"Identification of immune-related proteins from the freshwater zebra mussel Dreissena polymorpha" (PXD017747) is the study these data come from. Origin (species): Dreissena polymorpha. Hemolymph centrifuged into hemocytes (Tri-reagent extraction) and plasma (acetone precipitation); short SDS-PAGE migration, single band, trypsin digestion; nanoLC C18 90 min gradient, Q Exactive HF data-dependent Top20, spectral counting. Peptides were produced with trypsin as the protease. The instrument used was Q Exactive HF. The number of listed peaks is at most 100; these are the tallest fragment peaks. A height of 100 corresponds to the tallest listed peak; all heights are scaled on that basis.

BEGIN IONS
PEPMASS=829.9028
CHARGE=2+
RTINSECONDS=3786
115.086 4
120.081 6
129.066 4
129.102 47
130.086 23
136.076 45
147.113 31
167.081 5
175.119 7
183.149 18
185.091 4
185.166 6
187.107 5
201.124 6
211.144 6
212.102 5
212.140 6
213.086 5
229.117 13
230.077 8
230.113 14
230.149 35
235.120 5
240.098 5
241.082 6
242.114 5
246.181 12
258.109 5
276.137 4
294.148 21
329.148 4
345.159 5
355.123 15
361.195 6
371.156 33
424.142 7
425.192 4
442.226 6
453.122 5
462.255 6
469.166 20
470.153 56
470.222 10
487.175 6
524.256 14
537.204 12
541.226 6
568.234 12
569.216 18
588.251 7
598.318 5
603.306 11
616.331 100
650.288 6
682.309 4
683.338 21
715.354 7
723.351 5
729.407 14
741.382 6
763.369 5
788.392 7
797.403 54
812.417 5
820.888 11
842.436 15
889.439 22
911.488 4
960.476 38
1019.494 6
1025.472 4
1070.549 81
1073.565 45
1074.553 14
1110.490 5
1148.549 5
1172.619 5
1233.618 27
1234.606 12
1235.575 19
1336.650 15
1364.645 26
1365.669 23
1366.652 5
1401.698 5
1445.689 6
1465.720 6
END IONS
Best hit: QENDVLAC[Carbamidomethyl]LPGTDVK - 99%
Modifications: carbamidomethylation on C8 | Calculated monoisotopic mass: 1657.7981 Da | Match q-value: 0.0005 | Source protein: NIPSNAP domain-containing protein (DPMN_162890, A0A9D4ITY3)
Peak annotations:
129.10,y1-H2O
130.09,y1-NH3
147.11,y1
230.11,a2
240.10,b2-H2O
241.08,b2-NH3
246.18,y2
258.11,b2
345.16,int(LAC[Carbamidomethyl])
355.12,b3-NH3
371.16,int(PGTD)
442.23,int(NDVL)
462.26,y4
469.17,b4-H2O
470.15,b4-NH3
470.22,int(PGTDV)
487.18,b4
568.23,b5-H2O
569.22,b5-NH3
598.32,y6-H2O
616.33,y6
682.31,b6-NH3
729.41,y7
820.89,precursor-H2O++
889.44,y8
960.48,y9
1025.47,b9-H2O
1073.57,y10
1172.62,y11
1401.70,y13
Probable second peptide in the scan: LDLAGRDLTDYMM[Oxidation]K (2+), giving b2 229.12, y2 294.15, y4 588.25, b7 741.38, b10 1070.55, b12 1364.65